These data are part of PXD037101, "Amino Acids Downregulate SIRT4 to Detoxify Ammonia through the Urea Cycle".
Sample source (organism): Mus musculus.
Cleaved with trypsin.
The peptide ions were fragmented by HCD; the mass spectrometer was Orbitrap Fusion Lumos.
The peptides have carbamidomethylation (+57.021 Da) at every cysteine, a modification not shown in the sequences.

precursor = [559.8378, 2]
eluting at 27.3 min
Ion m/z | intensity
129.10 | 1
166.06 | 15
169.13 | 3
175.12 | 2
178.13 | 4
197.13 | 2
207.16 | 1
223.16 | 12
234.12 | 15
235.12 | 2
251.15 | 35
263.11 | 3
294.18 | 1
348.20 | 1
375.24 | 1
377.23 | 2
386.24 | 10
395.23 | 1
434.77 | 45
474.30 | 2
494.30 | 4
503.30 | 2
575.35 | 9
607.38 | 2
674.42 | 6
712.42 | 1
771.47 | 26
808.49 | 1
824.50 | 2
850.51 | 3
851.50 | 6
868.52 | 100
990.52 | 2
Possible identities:
1) LHPPVTVISR	very strong, 99%
Modified residues: none
Chemical formula: C51H87N15O13
Mass error: +0.2 ppm
Explained intensity: 85%
Bonds covered: 8 of 9
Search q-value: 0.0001
Neutral mass: 1117.661 Da
Order not fixed by the main ion series: I8-S9
Labelled peaks: 169.13 is internal PV-CO, 175.12 is y1, 197.13 is internal PV, 223.16 is a2, 235.12 is internal HP, 251.15 is b2, 294.18 is internal PPV, 348.20 is b3, 375.24 is y3, 386.24 is y7²⁺, 395.23 is internal PPVT, 434.77 is y8²⁺, 474.30 is y4, 494.30 is y9-H2O²⁺, 503.30 is y9²⁺, 575.35 is y5, 607.38 is internal PPVTVI, 674.42 is y6, 771.47 is y7, 850.51 is y8-H2O, 851.50 is y8-NH3, 868.52 is y8